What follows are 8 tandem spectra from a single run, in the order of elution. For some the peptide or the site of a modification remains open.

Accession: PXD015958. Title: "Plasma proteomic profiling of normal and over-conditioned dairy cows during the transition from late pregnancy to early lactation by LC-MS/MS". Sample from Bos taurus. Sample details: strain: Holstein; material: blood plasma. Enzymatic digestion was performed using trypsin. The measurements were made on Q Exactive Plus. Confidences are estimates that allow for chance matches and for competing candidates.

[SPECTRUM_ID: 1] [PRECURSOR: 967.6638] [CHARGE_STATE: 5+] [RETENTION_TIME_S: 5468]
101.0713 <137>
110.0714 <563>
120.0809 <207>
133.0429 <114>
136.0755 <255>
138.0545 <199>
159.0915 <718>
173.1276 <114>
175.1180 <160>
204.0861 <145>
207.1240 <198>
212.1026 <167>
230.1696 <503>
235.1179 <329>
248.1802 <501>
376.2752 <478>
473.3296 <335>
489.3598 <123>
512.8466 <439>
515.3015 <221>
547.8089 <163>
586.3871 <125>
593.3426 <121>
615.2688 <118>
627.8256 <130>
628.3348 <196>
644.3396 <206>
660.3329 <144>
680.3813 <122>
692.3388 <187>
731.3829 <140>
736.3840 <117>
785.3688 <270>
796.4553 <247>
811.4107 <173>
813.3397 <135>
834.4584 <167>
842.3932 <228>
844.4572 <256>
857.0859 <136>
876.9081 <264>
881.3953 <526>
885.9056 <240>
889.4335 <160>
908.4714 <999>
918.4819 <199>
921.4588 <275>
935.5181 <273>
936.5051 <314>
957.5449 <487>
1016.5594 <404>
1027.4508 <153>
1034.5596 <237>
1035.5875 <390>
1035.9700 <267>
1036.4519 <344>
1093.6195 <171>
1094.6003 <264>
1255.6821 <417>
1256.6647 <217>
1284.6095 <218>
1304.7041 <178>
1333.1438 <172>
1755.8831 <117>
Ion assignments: 175.1180 (y1 +R) | 811.4107 (y6) | 908.4714 (y7 +P) | 1255.6821 (y10 +PHI) | 628.3348 (y10 2+) | 1755.8831 (y15) | 1284.6095 (y22 2+) | 1333.1438 (y23 2+ +P) | 921.4588 (y24 3+ +P) | 644.3396 (b4) | 731.3829 (b5 +S) | 844.4572 (b6 +L) | 957.5449 (b7 +I) | 1094.6003 (b8 +H) | 547.8089 (b8 2+) | 627.8256 (b9 2+ +C(cam)) | 692.3388 (b10 2+ +E) | 785.3688 (b12 2+ +AD) | 842.3932 (b13 2+ +N) | 885.9056 (b14 2+ +S) | 1035.9700 (b16 2+ +WN) | 876.9081 (b14-H2O 2+) | 1027.4508 (b16-NH3 2+) | 207.1240 (int PH-CO) | 212.1026 (int NP) | 235.1179 (int PH) | 110.0714 (immonium H) | 133.0429 (immonium C(cam)) | 159.0915 (immonium W) | 230.1696 (cleaved tag)
Sequences that fit: {"(tmt)-LEGDSLIHC(cam)EADNSWNPPPPTC(cam)ELN(deam)GC(cam)LGLPHIPHALWER as its M+2 isotope": "very likely"}
Modifications: a TMT 6/10/11-plex tag on the N-terminus, carbamidomethylation on C9, carbamidomethylation on C22, deamidation on N25 and carbamidomethylation on C27
Calculated monoisotopic mass: 4831.2784 Da
Matched intensity: 52%
Source protein: C4b-binding protein alpha chain (C4BPA, Q28065)
Taxon: Bos taurus

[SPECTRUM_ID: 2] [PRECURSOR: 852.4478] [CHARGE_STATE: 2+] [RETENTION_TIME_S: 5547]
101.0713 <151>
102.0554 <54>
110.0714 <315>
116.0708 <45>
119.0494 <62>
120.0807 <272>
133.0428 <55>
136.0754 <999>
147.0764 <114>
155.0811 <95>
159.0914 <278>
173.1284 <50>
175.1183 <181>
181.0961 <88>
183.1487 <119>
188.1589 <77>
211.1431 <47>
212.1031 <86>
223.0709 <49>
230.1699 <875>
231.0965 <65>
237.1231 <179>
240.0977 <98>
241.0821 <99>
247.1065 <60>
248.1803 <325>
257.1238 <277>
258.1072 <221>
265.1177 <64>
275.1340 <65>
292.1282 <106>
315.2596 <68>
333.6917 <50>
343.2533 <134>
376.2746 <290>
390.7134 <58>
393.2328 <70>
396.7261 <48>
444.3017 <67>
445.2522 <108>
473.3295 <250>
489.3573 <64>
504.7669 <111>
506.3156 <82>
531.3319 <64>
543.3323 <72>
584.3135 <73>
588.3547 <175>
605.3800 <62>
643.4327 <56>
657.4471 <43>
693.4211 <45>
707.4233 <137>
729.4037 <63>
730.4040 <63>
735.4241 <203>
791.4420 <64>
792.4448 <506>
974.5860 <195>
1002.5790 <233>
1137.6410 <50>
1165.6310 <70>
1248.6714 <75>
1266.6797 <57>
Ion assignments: 147.0764 (y1 +Q) | 275.1340 (y2 +Q) | 343.2533 (b1 +(tmt)-I) | 444.3017 (b2 +T) | 531.3319 (b3 +S) | 588.3547 (b4 +G) | 735.4241 (b5 +F) | 792.4448 (b6 +G) | 1002.5790 (b8 +PI) | 1165.6310 (b9 +Y) | 1266.6797 (b10 +T) | 257.1238 (y2-H2O) | 258.1072 (y2-NH3) | 1248.6714 (b10-H2O) | 315.2596 (a1) | 707.4233 (a5) | 974.5860 (a8) | 1137.6410 (a9) | 292.1282 (int SGF) | 101.0713 (immonium Q) | 120.0807 (immonium F) | 136.0754 (immonium Y) | 230.1699 (cleaved tag)
Sequences that fit: {"(tmt)-ITSGFGPIYTYQQ": "near certain"}
Modifications: a TMT 6/10/11-plex tag on the N-terminus
Calculated monoisotopic mass: 1702.8769 Da
Matched intensity: 55%
Source protein: C4b-binding protein alpha chain (C4BPA, Q28065)
Taxon: Bos taurus

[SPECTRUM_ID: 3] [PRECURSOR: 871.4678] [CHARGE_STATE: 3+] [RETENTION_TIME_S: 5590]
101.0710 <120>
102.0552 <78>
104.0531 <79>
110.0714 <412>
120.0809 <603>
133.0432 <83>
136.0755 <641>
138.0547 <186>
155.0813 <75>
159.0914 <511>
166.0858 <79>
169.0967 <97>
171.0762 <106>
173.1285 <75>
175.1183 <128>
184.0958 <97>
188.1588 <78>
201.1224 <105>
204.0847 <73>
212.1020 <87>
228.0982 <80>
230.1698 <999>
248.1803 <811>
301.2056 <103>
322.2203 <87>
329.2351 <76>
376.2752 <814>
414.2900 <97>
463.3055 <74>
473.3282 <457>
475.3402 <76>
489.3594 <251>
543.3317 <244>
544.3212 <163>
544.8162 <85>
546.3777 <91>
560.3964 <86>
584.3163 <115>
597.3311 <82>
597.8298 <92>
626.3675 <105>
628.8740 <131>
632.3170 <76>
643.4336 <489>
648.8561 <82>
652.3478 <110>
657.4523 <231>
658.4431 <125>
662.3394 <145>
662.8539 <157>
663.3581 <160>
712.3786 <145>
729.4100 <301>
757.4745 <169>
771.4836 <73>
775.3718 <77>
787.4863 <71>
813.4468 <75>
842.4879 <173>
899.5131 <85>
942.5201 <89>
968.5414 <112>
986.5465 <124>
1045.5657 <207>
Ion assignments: 376.2752 (y1 +K(tmt)) | 489.3594 (y2 +L) | 787.4863 (y5 +NPS) | 301.2056 (b1 +(tmt)-A) | 414.2900 (b2 +L) | 543.3317 (b3 +E) | 729.4100 (b4 +W) | 842.4879 (b5 +L) | 899.5131 (b6 +G) | 102.0552 (immonium E) | 120.0809 (immonium F) | 133.0432 (immonium C(cam)) | 159.0914 (immonium W) | 230.1698 (cleaved tag)
Sequences that fit: {"(tmt)-ALEWLGGIC(cam)GGGSTSFNPSLK(tmt) as its M+3 isotope": "very likely"}
Modifications: a TMT 6/10/11-plex tag on the N-terminus, carbamidomethylation on C9 and a TMT 6/10/11-plex tag on K21
Calculated monoisotopic mass: 2608.3725 Da
Matched intensity: 36%
Source protein: Ig heavy chain variable region (A0A6B9SBG7)
Taxon: Bos taurus

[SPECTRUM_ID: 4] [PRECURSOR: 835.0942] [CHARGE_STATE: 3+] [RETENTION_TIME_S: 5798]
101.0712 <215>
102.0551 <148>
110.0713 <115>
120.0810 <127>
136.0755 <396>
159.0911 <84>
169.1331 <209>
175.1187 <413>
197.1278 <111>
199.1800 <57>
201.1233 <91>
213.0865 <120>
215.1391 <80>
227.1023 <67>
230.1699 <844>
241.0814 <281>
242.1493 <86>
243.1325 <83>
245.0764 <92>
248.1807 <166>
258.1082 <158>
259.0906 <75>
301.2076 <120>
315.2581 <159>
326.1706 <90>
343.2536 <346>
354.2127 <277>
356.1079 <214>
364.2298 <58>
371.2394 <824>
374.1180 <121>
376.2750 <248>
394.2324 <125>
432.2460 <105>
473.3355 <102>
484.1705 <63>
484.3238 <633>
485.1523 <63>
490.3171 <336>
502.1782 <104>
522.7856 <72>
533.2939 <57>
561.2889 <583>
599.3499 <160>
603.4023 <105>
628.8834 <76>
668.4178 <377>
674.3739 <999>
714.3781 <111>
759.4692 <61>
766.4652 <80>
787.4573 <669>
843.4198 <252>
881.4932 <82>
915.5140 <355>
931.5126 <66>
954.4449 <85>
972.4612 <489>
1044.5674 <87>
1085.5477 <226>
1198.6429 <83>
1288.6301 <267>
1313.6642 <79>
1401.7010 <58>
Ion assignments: 175.1187 (y1 +R) | 371.2394 (y3 +PV) | 484.3238 (y4 +I) | 599.3499 (y5 +D) | 714.3781 (y6 +D) | 843.4198 (y7 +E) | 972.4612 (y8 +E) | 1085.5477 (y9 +I) | 1313.6642 (y11 +DL) | 301.2076 (b1 +(tmt)-A) | 931.5126 (b6) | 354.2127 (y3-NH3) | 954.4449 (y8-H2O) | 326.1706 (int DIP) | 356.1079 (int EED-H2O) | 374.1180 (int EED) | 502.1782 (int QEED) | 101.0712 (immonium Q) | 102.0551 (immonium E) | 230.1699 (cleaved tag)
Sequences that fit: {"(tmt)-AM(ox)ELLQEEDLIEEDDIPVR as its M+1 isotope": "very likely"}
Modifications: a TMT 6/10/11-plex tag on the N-terminus and oxidation on M2
Calculated monoisotopic mass: 2501.2410 Da
Matched intensity: 41%

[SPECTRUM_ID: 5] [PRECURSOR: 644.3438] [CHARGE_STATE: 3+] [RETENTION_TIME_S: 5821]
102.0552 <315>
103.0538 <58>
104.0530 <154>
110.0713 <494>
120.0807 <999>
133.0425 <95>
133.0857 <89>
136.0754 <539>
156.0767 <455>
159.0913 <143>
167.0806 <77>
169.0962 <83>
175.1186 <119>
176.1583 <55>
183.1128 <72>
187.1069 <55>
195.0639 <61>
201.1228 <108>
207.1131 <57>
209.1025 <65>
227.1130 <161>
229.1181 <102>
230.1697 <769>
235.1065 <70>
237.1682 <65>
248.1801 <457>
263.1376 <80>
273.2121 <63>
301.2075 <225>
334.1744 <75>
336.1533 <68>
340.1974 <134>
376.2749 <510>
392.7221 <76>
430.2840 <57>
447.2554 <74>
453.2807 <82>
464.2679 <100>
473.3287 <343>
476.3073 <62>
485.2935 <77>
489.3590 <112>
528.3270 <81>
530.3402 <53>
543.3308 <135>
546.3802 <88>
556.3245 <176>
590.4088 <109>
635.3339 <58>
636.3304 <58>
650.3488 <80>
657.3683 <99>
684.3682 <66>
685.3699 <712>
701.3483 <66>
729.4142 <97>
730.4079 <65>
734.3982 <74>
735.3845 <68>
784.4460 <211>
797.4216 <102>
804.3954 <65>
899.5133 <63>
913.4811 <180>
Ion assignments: 156.0767 (y1 +H) | 227.1130 (y2 +A) | 340.1974 (y3 +L) | 453.2807 (y4 +I) | 301.2075 (b1 +(tmt)-A) | 485.2935 (b3 +PS) | 556.3245 (b4 +A) | 685.3699 (b5 +E) | 784.4460 (b6 +V) | 913.4811 (b7 +E) | 209.1025 (y2-H2O) | 273.2121 (a1) | 334.1744 (int AYV) | 336.1533 (int TAY) | 102.0552 (immonium E) | 104.0530 (immonium M) | 110.0713 (immonium H) | 136.0754 (immonium Y) | 230.1697 (cleaved tag)
Sequences that fit: {"(tmt)-APSAEVEMTAYVILAH": "near certain"}
Modifications: a TMT 6/10/11-plex tag on the N-terminus
Calculated monoisotopic mass: 1930.0073 Da
Matched intensity: 47%
Source protein: Alpha-2-macroglobulin (A2M, Q7SIH1)
Taxon: Bos taurus

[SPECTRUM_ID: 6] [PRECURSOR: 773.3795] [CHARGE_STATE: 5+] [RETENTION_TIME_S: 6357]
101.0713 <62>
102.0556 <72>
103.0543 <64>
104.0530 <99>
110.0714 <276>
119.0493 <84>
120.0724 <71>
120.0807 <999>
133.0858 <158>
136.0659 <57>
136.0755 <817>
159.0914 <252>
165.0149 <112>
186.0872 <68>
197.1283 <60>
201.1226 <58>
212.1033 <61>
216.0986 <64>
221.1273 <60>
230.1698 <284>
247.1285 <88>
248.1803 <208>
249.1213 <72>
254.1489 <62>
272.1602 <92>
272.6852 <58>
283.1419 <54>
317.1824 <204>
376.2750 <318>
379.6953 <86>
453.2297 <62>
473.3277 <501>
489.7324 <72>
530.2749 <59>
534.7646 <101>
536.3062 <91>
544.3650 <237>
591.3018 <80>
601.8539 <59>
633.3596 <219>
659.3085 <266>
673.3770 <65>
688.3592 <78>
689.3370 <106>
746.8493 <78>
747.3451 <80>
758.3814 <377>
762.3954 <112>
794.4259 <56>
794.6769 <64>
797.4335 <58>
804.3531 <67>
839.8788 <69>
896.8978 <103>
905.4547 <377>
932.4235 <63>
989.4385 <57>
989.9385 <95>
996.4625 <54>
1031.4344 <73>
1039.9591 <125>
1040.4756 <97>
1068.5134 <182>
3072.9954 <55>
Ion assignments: 376.2750 (y1 +K(tmt)) | 536.3062 (y2 +C(cam)) | 633.3596 (y3 +P) | 317.1824 (y3 2+) | 762.3954 (y4 +E) | 689.3370 (y9 2+) | 746.8493 (y10 2+ +D) | 804.3531 (y11 2+ +D) | 839.8788 (y12 2+ +A) | 896.8978 (y13 2+ +N) | 932.4235 (y14 2+ +A) | 989.4385 (y15 2+ +N) | 1039.9591 (y16 2+ +T) | 530.2749 (b3 +(tmt)-DNA) | 659.3085 (b4 +E) | 758.3814 (b5 +V) | 905.4547 (b6 +F) | 1068.5134 (b7 +Y) | 1031.4344 (y16-NH3 2+) | 186.0872 (int NA) | 216.0986 (int TN) | 221.1273 (int TF-CO) | 249.1213 (int TF) | 254.1489 (int GLT-H2O) | 272.1602 (int GLT) | 102.0556 (immonium E) | 120.0807 (immonium F) | 136.0755 (immonium Y) | 230.1698 (cleaved tag) | 747.3451 (y10 2+ M+1) | 989.9385 (y15 2+ M+1)
Sequences that fit: {"(tmt)-DNAEVFYLAGLTFLTNANADDTRENDEPC(cam)K(tmt) as its M+1 isotope": "near certain"}
Modifications: a TMT 6/10/11-plex tag on the N-terminus, carbamidomethylation on C29 and a TMT 6/10/11-plex tag on K30
Calculated monoisotopic mass: 3860.8569 Da
Matched intensity: 62%
Source protein: Complement component 5 (C5, A0A0F6QMJ3)
Taxon: Bos taurus

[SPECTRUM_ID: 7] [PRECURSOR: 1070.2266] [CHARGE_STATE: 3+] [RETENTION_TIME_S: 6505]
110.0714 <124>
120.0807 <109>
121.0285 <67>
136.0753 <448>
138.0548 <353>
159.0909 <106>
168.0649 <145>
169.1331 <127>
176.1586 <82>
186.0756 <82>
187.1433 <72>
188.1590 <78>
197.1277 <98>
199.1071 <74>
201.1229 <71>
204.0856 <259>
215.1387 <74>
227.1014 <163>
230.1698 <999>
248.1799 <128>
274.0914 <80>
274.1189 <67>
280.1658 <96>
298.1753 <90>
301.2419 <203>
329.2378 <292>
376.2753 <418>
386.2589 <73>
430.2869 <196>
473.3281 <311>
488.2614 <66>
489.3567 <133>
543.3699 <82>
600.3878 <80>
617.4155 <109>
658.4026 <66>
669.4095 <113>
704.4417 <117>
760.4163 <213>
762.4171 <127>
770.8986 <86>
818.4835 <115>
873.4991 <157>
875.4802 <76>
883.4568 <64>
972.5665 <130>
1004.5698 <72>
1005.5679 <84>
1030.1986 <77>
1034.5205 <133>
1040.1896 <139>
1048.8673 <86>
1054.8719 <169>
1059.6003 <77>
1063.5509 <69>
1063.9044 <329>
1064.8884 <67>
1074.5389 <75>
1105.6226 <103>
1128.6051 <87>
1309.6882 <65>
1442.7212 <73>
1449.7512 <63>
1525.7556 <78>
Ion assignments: 376.2753 (y1 +K(tmt)) | 489.3567 (y2 +L) | 760.4163 (b5) | 873.4991 (b6 +I) | 972.5665 (b7 +V) | 1059.6003 (b8 +S) | 120.0807 (immonium F) | 136.0753 (immonium Y) | 159.0909 (immonium W) | 230.1698 (cleaved tag)
Sequences that fit: {"(tmt)-W(ox)VATGIVSWGIGC(cam)GEGYGFYTNVLK(tmt)": "long shot"}

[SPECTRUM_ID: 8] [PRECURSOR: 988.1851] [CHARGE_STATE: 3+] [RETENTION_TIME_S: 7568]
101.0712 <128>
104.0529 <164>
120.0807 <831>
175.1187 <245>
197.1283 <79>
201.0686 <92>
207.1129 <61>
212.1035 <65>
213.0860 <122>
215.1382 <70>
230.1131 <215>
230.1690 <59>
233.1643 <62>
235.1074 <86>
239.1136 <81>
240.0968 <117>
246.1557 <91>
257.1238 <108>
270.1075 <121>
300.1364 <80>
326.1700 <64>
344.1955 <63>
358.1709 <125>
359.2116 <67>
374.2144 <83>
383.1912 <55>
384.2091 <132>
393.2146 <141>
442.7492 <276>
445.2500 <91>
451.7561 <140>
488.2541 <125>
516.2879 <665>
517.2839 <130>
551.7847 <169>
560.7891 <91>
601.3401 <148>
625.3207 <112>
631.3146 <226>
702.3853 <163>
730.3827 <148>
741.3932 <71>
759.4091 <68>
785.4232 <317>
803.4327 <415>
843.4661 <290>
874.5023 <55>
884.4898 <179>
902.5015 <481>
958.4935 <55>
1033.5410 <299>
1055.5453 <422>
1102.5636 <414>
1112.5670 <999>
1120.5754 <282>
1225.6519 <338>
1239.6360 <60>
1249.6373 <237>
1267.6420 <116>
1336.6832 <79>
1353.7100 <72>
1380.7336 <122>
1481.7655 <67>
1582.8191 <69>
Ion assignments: 175.1187 (y1 +R) | 246.1557 (y2 +A) | 374.2144 (y3 +Q) | 445.2500 (y4 +A) | 516.2879 (y5 +A) | 631.3146 (y6 +D) | 730.3827 (y7 +V) | 843.4661 (y8 +L) | 958.4935 (y9 +D) | 1055.5453 (y10 +P) | 1112.5670 (y11 +G) | 1225.6519 (y12 +L) | 1353.7100 (y13 +Q) | 741.3932 (y14 2+ +Q) | 1582.8191 (y15 +T) | 359.2116 (b1 +(tmt)-E) | 488.2541 (b2 +E) | 601.3401 (b3 +L) | 702.3853 (b4 +T) | 803.4327 (b5 +T) | 902.5015 (b6 +V) | 1033.5410 (b7 +M) | 1120.5754 (b8 +S) | 1267.6420 (b9 +F) | 1380.7336 (b10 +L) | 1481.7655 (b11 +T) | 1336.6832 (y13-NH3) | 785.4232 (b5-H2O) | 884.4898 (b6-H2O) | 1102.5636 (b8-H2O) | 1249.6373 (b9-H2O) | 874.5023 (a6) | 197.1283 (int LT-H2O) | 207.1129 (int SF-CO) | 212.1035 (int TQ-H2O) | 213.0860 (int PD) | 215.1382 (int LT) | 230.1131 (int TQ) | 235.1074 (int SF) | 257.1238 (int QQ) | 270.1075 (int GPD) | 326.1700 (int PDL) | 358.1709 (int TQQ) | 383.1912 (int LGPD) | 101.0712 (immonium Q) | 104.0529 (immonium M) | 120.0807 (immonium F) | 230.1690 (cleaved tag)
Sequences that fit: {"(tmt)-EELTTVMSFLTQQLGPDLVDAAQAR": "very likely"}
Modifications: a TMT 6/10/11-plex tag on the N-terminus
Calculated monoisotopic mass: 2961.5320 Da
Matched intensity: 84%